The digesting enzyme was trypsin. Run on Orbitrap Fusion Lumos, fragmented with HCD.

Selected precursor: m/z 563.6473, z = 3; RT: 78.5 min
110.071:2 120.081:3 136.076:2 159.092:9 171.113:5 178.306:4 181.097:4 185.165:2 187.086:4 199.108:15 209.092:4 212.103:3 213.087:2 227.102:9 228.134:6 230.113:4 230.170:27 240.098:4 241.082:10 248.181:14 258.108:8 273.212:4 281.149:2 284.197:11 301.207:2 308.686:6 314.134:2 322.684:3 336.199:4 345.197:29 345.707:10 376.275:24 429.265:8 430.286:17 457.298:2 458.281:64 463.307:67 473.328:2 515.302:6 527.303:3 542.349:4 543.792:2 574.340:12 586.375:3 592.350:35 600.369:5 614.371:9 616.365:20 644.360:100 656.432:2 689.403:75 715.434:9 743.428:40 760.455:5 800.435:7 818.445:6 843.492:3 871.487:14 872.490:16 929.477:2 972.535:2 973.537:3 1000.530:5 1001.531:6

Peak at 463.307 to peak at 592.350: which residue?
The peaks are 129.043 apart, matching glutamate (E) with residue mass 129.043.

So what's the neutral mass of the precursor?
The calculation (m/z − 1.00728) × 3 returns 1687.920 Da.

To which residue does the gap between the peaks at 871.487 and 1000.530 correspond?
The peaks are 129.043 apart, matching glutamate (E) with residue mass 129.043.

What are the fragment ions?
b3: 644.360
y4: 689.403
y2: 463.307
b2: 458.281
b4: 743.428
y3: 592.350
b1: 345.197
cleaved tag: 230.170
y1: 376.275
a3: 616.365
a2: 430.286
internal EP-CO: 199.108
b5: 871.487
y3-H2O: 574.340
internal EP: 227.102
W immonium: 159.092
a4: 715.434
internal QE: 258.108
y5-H2O: 800.435
internal VQ: 228.134
y5: 818.445
b6 13C: 1001.531
b6: 1000.530
internal QE-CO: 230.113
internal EP-H2O: 209.092
y4-H2O^2+: 336.199
internal QE-H2O: 240.098
a5: 843.492
y6-NH3: 929.477
a6: 972.535
internal PES: 314.134

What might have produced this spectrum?
[TMT6plex]-DIWVQEPESK[TMT6plex]
Confidence: 99%
Runners-up: none

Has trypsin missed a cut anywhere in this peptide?
Zero.

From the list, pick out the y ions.
y1, y2, y3, y4 and y5.